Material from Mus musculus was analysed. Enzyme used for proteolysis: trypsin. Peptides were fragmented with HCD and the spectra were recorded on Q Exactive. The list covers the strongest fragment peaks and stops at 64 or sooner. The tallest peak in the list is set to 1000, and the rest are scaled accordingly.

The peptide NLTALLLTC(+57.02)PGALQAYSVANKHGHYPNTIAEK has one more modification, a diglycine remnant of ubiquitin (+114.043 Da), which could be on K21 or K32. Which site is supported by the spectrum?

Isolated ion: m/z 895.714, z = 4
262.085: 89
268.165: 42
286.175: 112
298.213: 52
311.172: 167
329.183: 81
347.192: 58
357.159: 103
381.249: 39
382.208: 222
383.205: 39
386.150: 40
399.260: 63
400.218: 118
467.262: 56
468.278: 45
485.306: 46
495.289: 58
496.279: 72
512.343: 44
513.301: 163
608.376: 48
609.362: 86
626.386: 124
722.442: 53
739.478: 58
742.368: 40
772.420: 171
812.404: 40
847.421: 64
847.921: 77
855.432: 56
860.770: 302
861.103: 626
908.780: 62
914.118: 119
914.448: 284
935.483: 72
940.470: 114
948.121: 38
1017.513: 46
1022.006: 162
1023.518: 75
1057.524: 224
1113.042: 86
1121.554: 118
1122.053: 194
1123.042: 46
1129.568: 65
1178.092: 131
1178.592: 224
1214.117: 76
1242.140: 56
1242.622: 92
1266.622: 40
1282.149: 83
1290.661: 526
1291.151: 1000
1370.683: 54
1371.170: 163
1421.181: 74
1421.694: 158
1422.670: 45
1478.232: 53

The modification sits at K21, so the peptide is NLTALLLTC(+57.02)PGALQAYSVANK(+114.04)HGHYPNTIAEK. A modification at K21 accounts for y7 at 772.420, y8 at 935.483 and y10 at 1129.568, whereas one at K32 does not.

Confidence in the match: very high
Interpreted peaks:
262.085,int TC(+57.02)
268.165,int LTA-H2O
286.175,int LTA
298.213,int ALL
311.172,b3-H2O
329.183,b3
347.192,y3
382.208,b4-H2O
386.150,int C(+57.02)PGA
399.260,int LTAL
400.218,b4
467.262,int PGALQ
485.306,a5
495.289,b5-H2O
496.279,b5-NH3
513.301,b5
608.376,b6-H2O
609.362,b6-NH3
626.386,b6
722.442,b7-NH3
739.478,b7
772.420,y7
847.421,y14++
847.921,y14++ M+1
860.770,y23+++
861.103,y23+++ M+1
914.118,y24+++
914.448,y24+++ M+1
935.483,y8
940.470,y16++
1022.006,y17++
1057.524,y18++
1113.042,y19-NH3++
1121.554,y19++
1122.053,y19++ M+1
1129.568,y10
1178.092,y20++
1178.592,y20++ M+1
1242.140,y22++
1266.622,y11
1282.149,y23-NH3++
1290.661,y23++
1370.683,y24++
1421.181,y25++
1421.694,y25++ M+1